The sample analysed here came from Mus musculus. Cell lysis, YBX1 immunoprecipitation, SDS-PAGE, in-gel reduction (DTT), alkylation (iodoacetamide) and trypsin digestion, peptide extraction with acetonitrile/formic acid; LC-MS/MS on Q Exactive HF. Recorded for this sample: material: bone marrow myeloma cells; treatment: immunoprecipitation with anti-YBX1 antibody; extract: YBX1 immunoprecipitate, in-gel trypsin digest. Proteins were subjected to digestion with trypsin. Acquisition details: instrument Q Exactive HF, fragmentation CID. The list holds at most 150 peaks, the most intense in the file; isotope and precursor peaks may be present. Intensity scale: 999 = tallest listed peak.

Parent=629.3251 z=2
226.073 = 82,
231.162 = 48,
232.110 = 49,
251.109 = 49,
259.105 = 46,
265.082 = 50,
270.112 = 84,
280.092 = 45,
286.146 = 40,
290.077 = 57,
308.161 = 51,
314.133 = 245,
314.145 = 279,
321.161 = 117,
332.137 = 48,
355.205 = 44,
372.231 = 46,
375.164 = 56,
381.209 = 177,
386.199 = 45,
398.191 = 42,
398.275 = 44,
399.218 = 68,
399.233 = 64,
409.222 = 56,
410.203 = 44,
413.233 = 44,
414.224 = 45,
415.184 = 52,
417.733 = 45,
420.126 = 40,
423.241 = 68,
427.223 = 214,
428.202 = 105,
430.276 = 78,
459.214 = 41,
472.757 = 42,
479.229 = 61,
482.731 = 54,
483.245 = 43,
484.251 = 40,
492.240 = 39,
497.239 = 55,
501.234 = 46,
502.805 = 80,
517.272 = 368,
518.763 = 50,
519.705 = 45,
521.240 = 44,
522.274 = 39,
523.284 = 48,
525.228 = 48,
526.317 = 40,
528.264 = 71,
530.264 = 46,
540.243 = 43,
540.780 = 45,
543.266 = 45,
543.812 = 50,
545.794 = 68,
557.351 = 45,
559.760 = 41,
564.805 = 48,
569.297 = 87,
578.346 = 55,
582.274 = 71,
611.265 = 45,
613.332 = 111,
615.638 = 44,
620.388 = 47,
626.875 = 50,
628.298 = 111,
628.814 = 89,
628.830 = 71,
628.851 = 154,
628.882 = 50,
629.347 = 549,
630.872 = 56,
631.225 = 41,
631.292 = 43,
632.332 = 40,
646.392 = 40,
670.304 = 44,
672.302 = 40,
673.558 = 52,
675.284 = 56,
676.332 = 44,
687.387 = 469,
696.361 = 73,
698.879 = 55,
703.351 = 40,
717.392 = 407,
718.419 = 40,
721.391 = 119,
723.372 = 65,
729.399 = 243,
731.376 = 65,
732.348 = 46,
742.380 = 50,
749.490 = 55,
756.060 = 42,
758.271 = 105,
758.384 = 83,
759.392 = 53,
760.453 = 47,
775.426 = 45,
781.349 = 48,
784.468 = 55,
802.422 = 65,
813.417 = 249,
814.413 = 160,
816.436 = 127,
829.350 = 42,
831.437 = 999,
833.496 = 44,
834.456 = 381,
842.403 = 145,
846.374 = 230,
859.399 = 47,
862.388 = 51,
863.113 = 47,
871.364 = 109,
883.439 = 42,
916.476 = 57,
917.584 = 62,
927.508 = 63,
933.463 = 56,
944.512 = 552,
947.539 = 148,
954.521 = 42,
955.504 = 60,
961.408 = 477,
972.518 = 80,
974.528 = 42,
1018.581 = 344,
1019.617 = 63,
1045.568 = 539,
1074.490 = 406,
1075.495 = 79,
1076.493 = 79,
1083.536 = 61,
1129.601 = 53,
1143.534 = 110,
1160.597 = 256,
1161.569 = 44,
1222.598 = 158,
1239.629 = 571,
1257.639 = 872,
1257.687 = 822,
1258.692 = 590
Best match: PDTINSINLDR, probability 99%
Modifications: none
Theoretical neutral mass: 1256.6361 Da
Precursor error: -0.3 ppm
Explained intensity: 25%
Bond coverage: 7 of 10
Protein: Cytoskeleton-associated protein 5 (Ckap5, A2AGT5)
Taxon: Mus musculus
Observed mass: 1256.636 Da
Peptide ends: one end was not made by the enzyme
Order not fixed by the main ion series: S6-I7, N8-D10
Annotation: 517.272 y4; 717.392 y6; 831.437 y7; 944.512 y8; 472.757 y8^2; 1045.568 y9; 523.284 y9^2; 1160.597 y10; 314.133 b3; 427.223 b4; 1083.536 b10; 386.199 y3-NH3; 613.332 y5-NH3; 813.417 y7-H2O; 927.508 y8-NH3; 611.265 b6-NH3; 723.372 b7-H2O; 286.146 a3; 814.413 y7-H2O M+1